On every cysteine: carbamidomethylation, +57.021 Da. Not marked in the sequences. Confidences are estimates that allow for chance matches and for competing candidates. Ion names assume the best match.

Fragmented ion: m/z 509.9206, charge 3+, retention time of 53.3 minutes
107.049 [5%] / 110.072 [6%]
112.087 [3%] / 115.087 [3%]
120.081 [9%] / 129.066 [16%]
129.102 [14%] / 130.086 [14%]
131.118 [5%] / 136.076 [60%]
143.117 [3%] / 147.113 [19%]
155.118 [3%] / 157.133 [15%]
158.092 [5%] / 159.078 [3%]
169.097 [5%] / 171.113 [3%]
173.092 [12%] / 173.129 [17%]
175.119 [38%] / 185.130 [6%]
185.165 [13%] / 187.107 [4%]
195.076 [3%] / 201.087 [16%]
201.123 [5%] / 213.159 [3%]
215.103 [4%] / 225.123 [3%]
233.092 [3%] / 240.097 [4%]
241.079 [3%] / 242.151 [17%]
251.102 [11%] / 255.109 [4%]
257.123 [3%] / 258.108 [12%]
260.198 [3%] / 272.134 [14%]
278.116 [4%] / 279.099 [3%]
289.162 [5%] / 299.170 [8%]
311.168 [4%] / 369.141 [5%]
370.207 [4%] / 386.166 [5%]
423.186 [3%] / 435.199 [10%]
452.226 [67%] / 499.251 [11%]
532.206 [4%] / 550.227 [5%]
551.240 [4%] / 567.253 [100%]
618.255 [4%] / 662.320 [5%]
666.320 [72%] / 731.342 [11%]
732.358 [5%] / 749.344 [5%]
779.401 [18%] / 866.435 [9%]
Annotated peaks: 567.253 -> y4; 666.320 -> y5; 452.226 -> y3; 136.076 -> immonium Y; 175.119 -> y1; 779.401 -> y6; 173.129 -> int SL-28; 242.151 -> b2; 129.066 -> int GA; 201.087 -> int AE; 272.134 -> y2-17; 185.165 -> int LV-28; 258.108 -> int GAE; 173.092 -> int AE-28; 499.251 -> b5; 731.342 -> b7-18; 251.102 -> int YS; 435.199 -> y3-17; 866.435 -> y7; 299.170 -> b3; 386.166 -> int QGAE; 201.123 -> int SL; 158.092 -> y1-17; 289.162 -> y2; 550.227 -> y4-17; 662.320 -> b6; 749.344 -> b7; 240.097 -> int GAE-18; 215.103 -> int VD; 370.207 -> b4; 187.107 -> int VD-28; 278.116 -> int YN; 225.123 -> b2-17; 213.159 -> int LV; 112.087 -> immonium R-17; 233.092 -> int YS-18; 279.099 -> int DY; 257.123 -> int QGA
Ranked matches: {"IQGAEYSLVDYNR": 0.99}
Formula: C67H102N18O23; Monoisotopic mass: 1526.7365 Da; Observed mass: 1526.740 Da; Residues the ladder does not order: I1-Q2

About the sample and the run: The sample is from Microbacterium sp. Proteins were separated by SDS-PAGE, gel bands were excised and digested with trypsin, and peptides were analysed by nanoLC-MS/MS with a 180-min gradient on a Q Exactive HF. Enzymatic digestion was performed using trypsin. The instrument in this experiment was Q Exactive HF.